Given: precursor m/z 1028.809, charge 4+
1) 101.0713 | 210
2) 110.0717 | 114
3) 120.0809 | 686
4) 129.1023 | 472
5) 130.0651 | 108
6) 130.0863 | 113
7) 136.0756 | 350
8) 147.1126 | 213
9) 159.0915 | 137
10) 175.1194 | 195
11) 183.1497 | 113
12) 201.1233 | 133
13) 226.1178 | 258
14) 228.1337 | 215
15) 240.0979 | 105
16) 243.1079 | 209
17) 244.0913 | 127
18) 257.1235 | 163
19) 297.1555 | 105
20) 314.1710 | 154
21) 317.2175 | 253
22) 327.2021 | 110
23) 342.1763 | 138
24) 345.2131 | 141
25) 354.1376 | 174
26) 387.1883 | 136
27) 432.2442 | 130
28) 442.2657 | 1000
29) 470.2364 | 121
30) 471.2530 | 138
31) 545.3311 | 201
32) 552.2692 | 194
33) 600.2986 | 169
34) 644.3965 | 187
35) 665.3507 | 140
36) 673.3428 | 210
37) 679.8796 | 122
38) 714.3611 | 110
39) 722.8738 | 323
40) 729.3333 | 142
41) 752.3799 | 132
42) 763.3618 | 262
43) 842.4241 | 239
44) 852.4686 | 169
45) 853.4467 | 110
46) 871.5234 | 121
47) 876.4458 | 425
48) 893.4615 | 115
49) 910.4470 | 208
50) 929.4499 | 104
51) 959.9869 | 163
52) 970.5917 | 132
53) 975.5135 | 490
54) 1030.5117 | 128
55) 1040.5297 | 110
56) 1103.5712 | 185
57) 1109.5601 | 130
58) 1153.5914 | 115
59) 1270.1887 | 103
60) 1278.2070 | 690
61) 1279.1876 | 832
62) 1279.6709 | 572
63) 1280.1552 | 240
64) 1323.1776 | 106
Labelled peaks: 147.1126 -> y1, 317.2175 -> y3, 432.2442 -> y4, 545.3311 -> y5, 644.3965 -> y6, 871.5234 -> y8, 970.5917 -> y9, 1278.2070 -> y23(2+), 852.4686 -> y23(3+), 471.2530 -> b4, 600.2986 -> b5, 763.3618 -> b6, 876.4458 -> b7, 975.5135 -> b8, 1103.5712 -> b9, 673.3428 -> b11(2+), 722.8738 -> b12(2+), 129.1023 -> y1-H2O, 130.0863 -> y1-NH3, 226.1178 -> b2-H2O, 714.3611 -> b12-NH3(2+), 201.1233 -> int. LS, 228.1337 -> int. QV, 243.1079 -> int. QN, 244.0913 -> int. DQ, 257.1235 -> int. QQ, 327.2021 -> int. NVI, 342.1763 -> int. QNV, 470.2364 -> int. VQQN, 729.3333 -> int. PPFC[Carbamidomethyl]NL, 101.0713 -> immonium Q, 120.0809 -> immonium F, 136.0756 -> immonium Y
Best match: KDQVEYLVQQNVIPPFC[Carbamidomethyl]NLLSVKDSQVVQVVLDGLK (very likely, 90%)
Chemical formula: C185H303N47O56S
Backbone bonds with an ion: 16 of 35
Source protein: Importin subunit alpha-4 (KPNA3, O00505)
Location: 401-436
Species: Homo sapiens
Neutral mass: 4111.207 Da

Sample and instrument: Biological source: Homo sapiens. Recorded for this sample: material: peripheral blood mononuclear cells; treatment: inflammatory stimulation plus dexamethasone; extract: nuclear proteins; method: Q Exactive LC-MS/MS. Protease for the digest: trypsin. Which fragmentation method? HCD.